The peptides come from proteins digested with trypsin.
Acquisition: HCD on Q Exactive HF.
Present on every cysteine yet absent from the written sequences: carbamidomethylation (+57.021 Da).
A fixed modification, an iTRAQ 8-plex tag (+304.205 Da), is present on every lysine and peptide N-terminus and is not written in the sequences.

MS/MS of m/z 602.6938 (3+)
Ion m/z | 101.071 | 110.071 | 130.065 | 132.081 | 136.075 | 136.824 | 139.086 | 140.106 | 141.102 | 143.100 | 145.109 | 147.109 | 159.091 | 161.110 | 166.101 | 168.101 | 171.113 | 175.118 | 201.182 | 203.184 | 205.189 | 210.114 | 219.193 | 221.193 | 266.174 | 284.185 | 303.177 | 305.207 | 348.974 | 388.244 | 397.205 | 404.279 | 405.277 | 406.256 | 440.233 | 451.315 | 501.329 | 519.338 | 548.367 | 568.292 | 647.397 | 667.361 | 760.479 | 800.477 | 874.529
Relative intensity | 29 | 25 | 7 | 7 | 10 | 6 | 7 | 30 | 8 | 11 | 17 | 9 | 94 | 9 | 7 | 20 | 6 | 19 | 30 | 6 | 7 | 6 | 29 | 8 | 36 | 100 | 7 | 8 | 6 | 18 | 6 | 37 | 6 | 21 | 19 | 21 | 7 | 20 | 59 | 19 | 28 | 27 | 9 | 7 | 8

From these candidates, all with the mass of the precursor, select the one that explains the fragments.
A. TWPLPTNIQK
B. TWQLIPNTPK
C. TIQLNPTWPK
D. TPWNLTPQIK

Result: C, TIQLNPTWPK. Looking at matched b and y ions, we get 2 for A, 3 for B, 7 for C and 2 for D.

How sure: high
Peak labels:
- Imm-Q, 101.071
- Imm-W, 159.091
- y2-NH3^2+, 266.174
- cleaved tag, 305.207
- b1, 406.256
- y1, 451.315
- b2-H2O, 501.329
- b2, 519.338
- y2, 548.367
- b3, 647.397
- b4, 760.479
- b5, 874.529